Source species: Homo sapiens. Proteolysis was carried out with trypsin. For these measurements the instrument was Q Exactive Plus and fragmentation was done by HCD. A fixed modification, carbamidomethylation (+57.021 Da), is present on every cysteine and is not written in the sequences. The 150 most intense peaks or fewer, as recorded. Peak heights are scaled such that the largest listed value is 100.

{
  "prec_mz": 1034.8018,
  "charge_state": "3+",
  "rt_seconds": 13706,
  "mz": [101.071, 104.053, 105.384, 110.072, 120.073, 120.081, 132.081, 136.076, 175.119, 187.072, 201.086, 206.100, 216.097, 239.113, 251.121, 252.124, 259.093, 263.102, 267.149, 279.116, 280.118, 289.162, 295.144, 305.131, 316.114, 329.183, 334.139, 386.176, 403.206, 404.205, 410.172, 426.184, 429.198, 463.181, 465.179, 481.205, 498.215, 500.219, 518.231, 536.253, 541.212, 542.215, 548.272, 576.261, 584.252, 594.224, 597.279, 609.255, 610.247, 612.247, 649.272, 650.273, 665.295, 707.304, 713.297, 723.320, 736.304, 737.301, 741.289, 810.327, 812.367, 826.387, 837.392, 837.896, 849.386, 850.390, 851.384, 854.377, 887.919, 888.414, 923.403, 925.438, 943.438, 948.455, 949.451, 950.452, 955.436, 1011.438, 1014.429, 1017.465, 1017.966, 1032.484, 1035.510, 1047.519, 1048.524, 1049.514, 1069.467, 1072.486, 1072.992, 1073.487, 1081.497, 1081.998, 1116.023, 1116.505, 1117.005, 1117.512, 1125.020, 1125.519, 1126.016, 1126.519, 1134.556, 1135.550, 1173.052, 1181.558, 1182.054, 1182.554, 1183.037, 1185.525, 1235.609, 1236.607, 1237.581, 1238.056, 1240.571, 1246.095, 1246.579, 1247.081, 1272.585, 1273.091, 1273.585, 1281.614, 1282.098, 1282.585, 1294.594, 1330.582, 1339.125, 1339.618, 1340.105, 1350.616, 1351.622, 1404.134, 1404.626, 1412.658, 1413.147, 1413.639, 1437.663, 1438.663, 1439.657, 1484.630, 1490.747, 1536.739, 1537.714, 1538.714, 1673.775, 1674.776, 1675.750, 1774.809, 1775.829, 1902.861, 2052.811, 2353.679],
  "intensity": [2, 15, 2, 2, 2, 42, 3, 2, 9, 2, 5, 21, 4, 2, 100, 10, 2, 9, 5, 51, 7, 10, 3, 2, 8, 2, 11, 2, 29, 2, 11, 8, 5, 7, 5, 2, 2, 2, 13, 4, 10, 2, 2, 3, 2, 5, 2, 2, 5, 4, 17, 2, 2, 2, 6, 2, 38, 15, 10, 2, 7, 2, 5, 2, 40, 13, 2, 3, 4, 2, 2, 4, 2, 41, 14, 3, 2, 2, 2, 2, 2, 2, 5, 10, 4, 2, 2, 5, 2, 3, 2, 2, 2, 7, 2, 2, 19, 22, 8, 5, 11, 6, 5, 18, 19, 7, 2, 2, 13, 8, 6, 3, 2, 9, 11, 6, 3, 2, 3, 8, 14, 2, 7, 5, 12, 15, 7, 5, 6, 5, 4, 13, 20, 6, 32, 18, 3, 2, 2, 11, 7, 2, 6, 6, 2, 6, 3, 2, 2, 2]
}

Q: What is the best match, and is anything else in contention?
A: MFFDAELSQMQTHVSDTSVVLSMDNNR, near certain

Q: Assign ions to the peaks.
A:
ion	m/z
immonium Q	101.07
immonium M	104.05
immonium H	110.07
immonium F	120.08
y(1)	175.12
internal-DA	187.07
internal-AE	201.09
internal-SQ	216.10
internal-TH	239.11
a(2)	251.12
a(2) 13C	252.12
internal-FD	263.10
internal-FF-CO	267.15
b(2)	279.12
b(2) 13C	280.12
y(2)	289.16
internal-FF	295.14
internal-DAE	316.11
internal-LSQ	329.18
internal-FDA	334.14
y(3)-NH3	386.18
y(3)	403.21
y(3) 13C	404.21
internal-FFD	410.17
b(3)	426.18
internal-DAEL	429.20
internal-FDAE	463.18
internal-FFDA	481.21
internal-MQTH	498.22
y(4)-H2O	500.22
y(4)	518.23
b(4)	541.21
b(4) 13C	542.22
a(5)	584.25
b(5)	612.25
y(5)	649.27
y(5) 13C	650.27
a(6)	713.30
y(6)	736.30
y(6) 13C	737.30
b(6)	741.29
y(15)^2	837.39
y(15)^2 13C	837.90
y(7)	849.39
y(7) 13C	850.39
b(7)	854.38
y(16)^2	887.92
y(16)^2 13C	888.41
b(8)-H2O	923.40
y(17)-NH3^2	943.44
y(8)	948.46
y(8) 13C	949.45
y(8) 13C2	950.45
y(18)^2	1017.47
y(18)^2 13C	1017.97
y(9)	1047.52
y(9) 13C	1048.52
b(9)	1069.47
y(19)-H2O^2	1072.49
y(19)-H2O^2 13C	1072.99
y(19)-H2O^2 13C2	1073.49
y(19)^2	1081.50
y(19)^2 13C	1082.00
y(20)-H2O^2	1116.02
y(20)-NH3^2	1116.51
y(20)-NH3^2 13C	1117.01
y(20)-NH3^2 13C2	1117.51
y(20)^2	1125.02
y(20)^2 13C	1125.52
y(20)^2 13C2	1126.02
y(20)^2 13C3	1126.52
y(10)	1134.56
y(10) 13C	1135.55
y(21)-NH3^2	1173.05
y(21)^2	1181.56
y(21)^2 13C	1182.05
y(21)^2 13C2	1182.55
y(11)	1235.61
y(11) 13C	1236.61
y(22)-NH3^2	1237.58
y(22)^2	1246.10
y(23)-H2O^2	1272.59
y(23)-H2O^2 13C	1273.09
y(23)-H2O^2 13C2	1273.59
y(23)^2	1281.61
y(24)-NH3^2	1330.58
y(24)^2	1339.13
y(24)^2 13C	1339.62
y(12)	1350.62
y(12) 13C	1351.62
y(25)-NH3^2	1404.13
y(25)-NH3^2 13C	1404.63
y(25)^2	1412.66
y(13)	1437.66
y(13) 13C	1438.66
y(13) 13C2	1439.66
y(14)	1536.74
y(15)	1673.78
y(15) 13C	1674.78
y(16)	1774.81

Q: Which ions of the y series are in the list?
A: y1, y2, y3, y4, y5, y6, y7, y8, y9, y10, y11, y12, y13, y14, y15, y16, y18, y19, y20, y21, y22, y23, y24 and y25.

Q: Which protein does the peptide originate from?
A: Keratin, type II cytoskeletal 5 (KRT5, P13647), residues 305 to 331.

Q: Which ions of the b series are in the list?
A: b2, b3, b4, b5, b6, b7 and b9.